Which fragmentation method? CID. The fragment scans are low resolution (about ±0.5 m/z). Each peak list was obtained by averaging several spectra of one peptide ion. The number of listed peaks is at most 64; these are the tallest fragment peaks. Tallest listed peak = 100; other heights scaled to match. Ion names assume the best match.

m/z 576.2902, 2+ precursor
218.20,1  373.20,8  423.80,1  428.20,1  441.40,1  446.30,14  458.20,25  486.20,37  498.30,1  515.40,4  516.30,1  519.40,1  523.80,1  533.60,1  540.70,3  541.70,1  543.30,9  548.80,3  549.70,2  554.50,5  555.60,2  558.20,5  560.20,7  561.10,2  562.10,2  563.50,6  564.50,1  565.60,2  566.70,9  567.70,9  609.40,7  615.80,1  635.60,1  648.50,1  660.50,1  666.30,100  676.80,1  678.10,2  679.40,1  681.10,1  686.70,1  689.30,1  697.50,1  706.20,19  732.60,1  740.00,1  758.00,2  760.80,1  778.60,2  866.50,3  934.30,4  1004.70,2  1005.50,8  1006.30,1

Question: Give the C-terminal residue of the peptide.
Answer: K (lysine).

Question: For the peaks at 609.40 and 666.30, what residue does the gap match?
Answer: The peaks are 56.90 apart, matching glycine (G) with residue mass 57.02.

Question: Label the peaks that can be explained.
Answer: y4 = 446.30, y5 = 609.40, y6 = 666.30, b3 = 373.20, b4 = 486.20, b5 = 543.30, b6 = 706.20, b9 = 1005.50, a4 = 458.20, a5 = 515.40

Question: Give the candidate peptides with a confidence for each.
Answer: E[Glu->pyro-Glu]FNIGYDIAK [99%]

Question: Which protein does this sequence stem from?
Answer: Heat shock protein 60, mitochondrial (hsp60, Q09864), residues 508 to 517.

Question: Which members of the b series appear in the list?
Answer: b3, b4, b5, b6 and b9.